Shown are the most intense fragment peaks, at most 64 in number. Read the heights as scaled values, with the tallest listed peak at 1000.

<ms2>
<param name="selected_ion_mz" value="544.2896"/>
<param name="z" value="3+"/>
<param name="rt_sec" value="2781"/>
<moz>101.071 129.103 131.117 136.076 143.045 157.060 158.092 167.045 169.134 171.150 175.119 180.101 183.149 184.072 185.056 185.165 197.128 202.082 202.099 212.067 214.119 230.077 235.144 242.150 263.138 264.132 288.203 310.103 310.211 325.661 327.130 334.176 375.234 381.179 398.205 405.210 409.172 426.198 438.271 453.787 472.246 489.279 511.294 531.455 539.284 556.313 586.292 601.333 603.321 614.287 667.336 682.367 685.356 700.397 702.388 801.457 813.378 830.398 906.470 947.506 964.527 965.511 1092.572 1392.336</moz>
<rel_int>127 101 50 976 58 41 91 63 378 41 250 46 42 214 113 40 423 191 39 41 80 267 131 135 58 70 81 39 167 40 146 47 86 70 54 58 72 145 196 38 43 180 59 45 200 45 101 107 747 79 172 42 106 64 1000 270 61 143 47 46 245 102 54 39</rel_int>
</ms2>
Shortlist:
- NDPVLQYVVNNSLR 0.99
Mods: none
Calculated monoisotopic mass: 1629.8475 Da
Bonds covered: 12 of 13
Neutral mass: 1629.847 Da
What each peak is:
101.071,imm Q
136.076,imm Y
158.092,y(1)-17
169.134,int(PV-28)
175.119,y(1)
197.128,int(PV)
202.082,a(2)
212.067,b(2)-18
214.119,int(VN)
230.077,b(2)
235.144,int(YV-28)
242.150,int(LQ)
263.138,int(YV)
288.203,y(2)
310.103,b(3)-17
310.211,int(PVL)
327.130,b(3)
375.234,y(3)
398.205,a(4)
405.210,int(LQY)
409.172,b(4)-17
426.198,b(4)
438.271,int(PVLQ)
472.246,y(4)-17
489.279,y(4)
539.284,b(5)
586.292,y(5)-17
601.333,int(PVLQY)
603.321,y(5)
667.336,b(6)
685.356,y(6)-17
702.388,y(6)
801.457,y(7)
813.378,b(7)-17
830.398,b(7)
964.527,y(8)
1092.572,y(9)

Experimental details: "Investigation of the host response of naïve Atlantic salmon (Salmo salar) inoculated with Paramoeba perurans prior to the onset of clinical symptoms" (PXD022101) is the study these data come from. Biological source: Salmo salar. Sample conditions: material: blood serum. The proteins were cleaved with trypsin. Instrument = Q Exactive; fragmentation = HCD.